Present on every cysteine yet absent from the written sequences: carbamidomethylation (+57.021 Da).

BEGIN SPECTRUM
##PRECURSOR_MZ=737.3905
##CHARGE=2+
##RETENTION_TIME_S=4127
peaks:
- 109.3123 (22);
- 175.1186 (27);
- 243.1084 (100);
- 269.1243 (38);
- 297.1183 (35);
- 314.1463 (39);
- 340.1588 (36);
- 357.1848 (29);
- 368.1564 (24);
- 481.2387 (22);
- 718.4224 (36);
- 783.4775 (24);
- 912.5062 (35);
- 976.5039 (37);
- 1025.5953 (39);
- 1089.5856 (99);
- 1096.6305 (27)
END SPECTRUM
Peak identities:
175.1186	y1 +R
718.4224	y6
976.5039	y8 +EE
1089.5856	y9 +L
243.1084	b3 +AGN
314.1463	b4 +A
912.5062	y8-CH4SO
1025.5953	y9-CH4SO
1096.6305	y10-CH4SO
297.1183	b4-NH3
368.1564	b5-NH3
481.2387	b6-NH3
Candidate: AGNAALEEIVM[+15.9949]ALR
Conf.: fairly high, 90%
Alternatives: none found
Modifications: oxidation on M11
Precursor error: +0.5 ppm
Backbone bonds with an ion: 6 of 13
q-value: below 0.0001
Species: Caulobacter vibrioides
Neutral mass: 1472.766 Da
Order not fixed by the main ion series: A1-N3, I9-L13

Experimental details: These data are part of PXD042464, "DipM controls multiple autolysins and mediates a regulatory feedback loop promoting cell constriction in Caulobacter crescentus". Species: Caulobacter vibrioides. Sample conditions: strain: NA1000 derivative; material: cells; extract: anti-FLAG co-immunoprecipitation after formaldehyde crosslinking. The proteins underwent trypsin digestion. Recorded with HCD fragmentation (instrument: Q Exactive Plus).